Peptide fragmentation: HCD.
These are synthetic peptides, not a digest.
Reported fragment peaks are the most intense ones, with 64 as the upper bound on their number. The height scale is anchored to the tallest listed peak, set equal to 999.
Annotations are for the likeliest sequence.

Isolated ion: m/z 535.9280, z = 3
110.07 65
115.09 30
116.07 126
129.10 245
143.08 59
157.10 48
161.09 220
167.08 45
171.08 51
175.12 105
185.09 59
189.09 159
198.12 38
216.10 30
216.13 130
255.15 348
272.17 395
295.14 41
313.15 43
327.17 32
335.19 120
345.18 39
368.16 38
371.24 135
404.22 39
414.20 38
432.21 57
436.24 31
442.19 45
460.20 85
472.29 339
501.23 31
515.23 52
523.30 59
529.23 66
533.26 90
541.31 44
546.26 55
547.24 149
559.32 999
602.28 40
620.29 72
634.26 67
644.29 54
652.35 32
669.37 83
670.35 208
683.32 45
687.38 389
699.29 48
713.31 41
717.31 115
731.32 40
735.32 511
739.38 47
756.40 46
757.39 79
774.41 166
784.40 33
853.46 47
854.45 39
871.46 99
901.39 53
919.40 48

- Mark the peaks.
  175.12  y1
272.17  y2
371.24  y3
472.29  y4
559.32  y5
687.38  y6
774.41  y7
871.46  y8
436.24  y8++
189.09  b2
404.22  b4
533.26  b5
620.29  b6
735.32  b7
919.40  b9
460.20  b9++
255.15  y2-NH3
541.31  y5-H2O
669.37  y6-H2O
670.35  y6-NH3
335.19  y6-H2O++
756.40  y7-H2O
757.39  y7-NH3
853.46  y8-H2O
171.08  b2-H2O
602.28  b6-H2O
717.31  b7-H2O
901.39  b9-H2O
515.23  b10-H2O++
161.09  a2
157.10  int. PS-CO
167.08  int. PS-H2O
185.09  int. PS
198.12  int. SK-H2O
216.10  int. SQ
216.13  int. SK
295.14  int. PSQ-H2O
313.15  int. PSQ
327.17  int. SKE-H2O
345.18  int. SKE
432.21  int. SSKE
501.23  int. PSQST

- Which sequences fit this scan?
  TSSKESDPSQSTVPR, secure, 99%

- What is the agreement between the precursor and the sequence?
  The calculated m/z is 535.9287, so the error is -1.3 ppm.

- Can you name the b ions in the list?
  b2, b4, b5, b6, b7 and b9.